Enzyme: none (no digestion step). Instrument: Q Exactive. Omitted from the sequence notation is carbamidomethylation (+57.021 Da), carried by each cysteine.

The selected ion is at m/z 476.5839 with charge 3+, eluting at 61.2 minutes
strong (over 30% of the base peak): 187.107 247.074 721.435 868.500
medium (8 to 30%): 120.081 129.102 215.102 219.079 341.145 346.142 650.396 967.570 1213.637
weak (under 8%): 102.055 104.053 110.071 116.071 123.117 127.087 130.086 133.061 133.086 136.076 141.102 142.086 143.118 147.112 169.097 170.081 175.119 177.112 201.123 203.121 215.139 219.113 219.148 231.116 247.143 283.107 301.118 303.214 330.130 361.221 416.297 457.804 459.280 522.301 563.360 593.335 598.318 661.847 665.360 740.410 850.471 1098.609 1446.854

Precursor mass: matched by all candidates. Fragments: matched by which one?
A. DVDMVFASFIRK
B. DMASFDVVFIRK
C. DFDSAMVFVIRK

Chosen: A (DVDMVFASFIRK). Count of matched b and y ions: 13 for A, 5 for B and 3 for C.

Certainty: 99%
Identified fragments: 147.11 (y1), 303.21 (y2), 416.30 (y3), 563.36 (y4), 650.40 (y5), 721.44 (y6), 361.22 (y6^2), 868.50 (y7), 967.57 (y8), 1098.61 (y9), 1213.64 (y10), 215.10 (b2), 330.13 (b3), 129.10 (y1-18), 130.09 (y1-17), 598.32 (y10-18^2), 187.11 (a2), 203.12 (internal MV-28), 219.08 (internal DM-28), 219.11 (internal FA), 219.15 (internal VF-28), 231.12 (internal MV), 247.07 (internal DM), 247.14 (internal VF), 346.14 (internal VDM), 104.05 (imm M), 120.08 (imm F)